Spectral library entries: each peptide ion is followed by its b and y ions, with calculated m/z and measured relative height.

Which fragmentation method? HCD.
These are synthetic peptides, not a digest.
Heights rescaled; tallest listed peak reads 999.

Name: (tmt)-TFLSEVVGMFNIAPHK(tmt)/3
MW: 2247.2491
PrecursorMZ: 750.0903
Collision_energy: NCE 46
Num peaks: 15
257.171 320 y2++
305.697 80 y3++
331.218 170 b1
376.276 849 y1
478.286 300 b2
513.335 440 y2
591.370 300 b3
610.387 440 y3
678.402 240 b4
681.424 80 y4
807.445 999 b5
906.513 509 b6
1005.582 130 b7
1062.603 320 b8
1193.644 30 b9

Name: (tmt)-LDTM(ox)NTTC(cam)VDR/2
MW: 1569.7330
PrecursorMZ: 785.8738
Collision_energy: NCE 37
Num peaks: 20
175.119 999 y1
290.146 60 y2
343.254 280 b1
389.214 50 y3
458.281 729 b2
549.245 90 y4
559.329 160 b3
650.293 110 y5
706.364 40 b4
751.340 60 y6
820.407 40 b5
865.383 130 y7
921.455 30 b6
1012.419 10 y8
1022.503 20 b7
1113.466 40 y9
1182.533 20 b8
1228.493 30 y10
1281.602 10 b9
1396.629 40 b10

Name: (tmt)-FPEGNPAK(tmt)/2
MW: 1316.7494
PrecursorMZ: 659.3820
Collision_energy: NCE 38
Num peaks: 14
376.276 280 y1
377.239 989 b1
447.313 50 y2
471.266 140 y7++
474.291 20 b2
544.366 679 y3
603.334 110 b3
658.409 90 y4
660.355 80 b4
715.430 260 y5
774.398 240 b5
844.473 80 y6
871.451 30 b6
941.525 999 y7

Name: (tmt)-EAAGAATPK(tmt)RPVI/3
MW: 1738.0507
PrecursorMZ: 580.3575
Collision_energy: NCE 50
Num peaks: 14
231.170 150 y2
328.223 60 y3
359.213 80 b1
430.250 599 b2
484.324 110 y4
501.287 390 b3
558.308 709 b4
629.346 999 b5
655.411 50 y11++
700.383 500 b6
801.430 130 b7
938.635 80 y6
1110.720 40 y8
1238.778 60 y10

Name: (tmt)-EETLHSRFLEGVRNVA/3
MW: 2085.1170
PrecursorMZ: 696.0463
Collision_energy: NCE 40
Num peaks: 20
359.213 290 b1
420.227 220 b5++
459.267 110 y4
463.743 90 b6++
488.255 380 b2
541.793 210 b7++
589.303 999 b3
615.357 709 y6
624.346 330 y11++
692.876 160 y12++
702.387 959 b4
736.391 370 b10++
744.400 300 y7
764.901 669 b11++
799.942 170 y14++
814.436 350 b12++
839.446 100 b5
857.484 320 y8
864.463 280 y15++
1004.552 360 y9